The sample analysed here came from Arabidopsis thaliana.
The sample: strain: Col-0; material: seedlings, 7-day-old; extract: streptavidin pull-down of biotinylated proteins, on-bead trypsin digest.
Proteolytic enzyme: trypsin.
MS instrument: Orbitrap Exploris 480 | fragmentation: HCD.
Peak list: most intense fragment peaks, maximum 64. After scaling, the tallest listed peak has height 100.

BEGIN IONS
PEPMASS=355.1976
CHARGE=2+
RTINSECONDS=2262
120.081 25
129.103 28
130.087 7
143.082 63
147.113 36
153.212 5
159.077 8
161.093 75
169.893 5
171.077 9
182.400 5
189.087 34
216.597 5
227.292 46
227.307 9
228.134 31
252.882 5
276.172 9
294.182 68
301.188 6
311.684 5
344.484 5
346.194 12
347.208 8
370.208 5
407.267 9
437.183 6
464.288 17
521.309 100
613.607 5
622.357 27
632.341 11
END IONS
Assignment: STGGIFK, confident
Modifications: none
Formula: C32H52N8O10
Calculated mass: 708.3806 Da
Bond coverage: 6 of 6
Measured neutral mass: 708.381 Da
Order taken from the database: none
Fragment annotation: y5 at 521.309 | a2 at 161.093 | y2 at 294.182 | y1 at 147.113 | b2 at 189.087 | internal GGI at 228.134 | y1-H2O at 129.103 | y6 at 622.357 | Imm-F at 120.081 | y4 at 464.288 | prec-H2O^2 at 346.194 | b2-H2O at 171.077 | y3 at 407.267 | y2-H2O at 276.172 | internal TG at 159.077 | y1-NH3 at 130.087 | y6^2 at 311.684